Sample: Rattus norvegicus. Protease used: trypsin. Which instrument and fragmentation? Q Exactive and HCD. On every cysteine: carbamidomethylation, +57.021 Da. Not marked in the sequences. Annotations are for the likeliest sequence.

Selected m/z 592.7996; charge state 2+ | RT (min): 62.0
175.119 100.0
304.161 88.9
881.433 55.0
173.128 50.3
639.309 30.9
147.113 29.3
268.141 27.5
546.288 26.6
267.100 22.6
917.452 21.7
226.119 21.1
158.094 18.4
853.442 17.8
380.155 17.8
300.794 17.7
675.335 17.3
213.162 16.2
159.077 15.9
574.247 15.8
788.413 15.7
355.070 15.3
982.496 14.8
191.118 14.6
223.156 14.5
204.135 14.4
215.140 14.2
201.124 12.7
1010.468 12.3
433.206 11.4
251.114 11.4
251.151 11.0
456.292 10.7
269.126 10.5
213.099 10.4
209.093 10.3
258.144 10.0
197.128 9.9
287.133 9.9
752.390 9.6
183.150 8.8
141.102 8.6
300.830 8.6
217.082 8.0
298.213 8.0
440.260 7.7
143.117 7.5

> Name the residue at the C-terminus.
Arginine (R).

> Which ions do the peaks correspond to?
- y1-NH3, 158.094
- y1, 175.119
- b2-NH3, 251.114
- b2, 268.141
- y2-NH3, 287.133
- y2, 304.161
- b3-NH3, 380.155
- y3, 433.206
- y4, 546.288
- b5, 639.309
- y5, 675.335
- b6, 752.390
- y6, 788.413
- a7, 853.442
- b7, 881.433
- y7, 917.452
- b8, 1010.468

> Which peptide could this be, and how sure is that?
(pyro)-QRELEIEER (almost certain)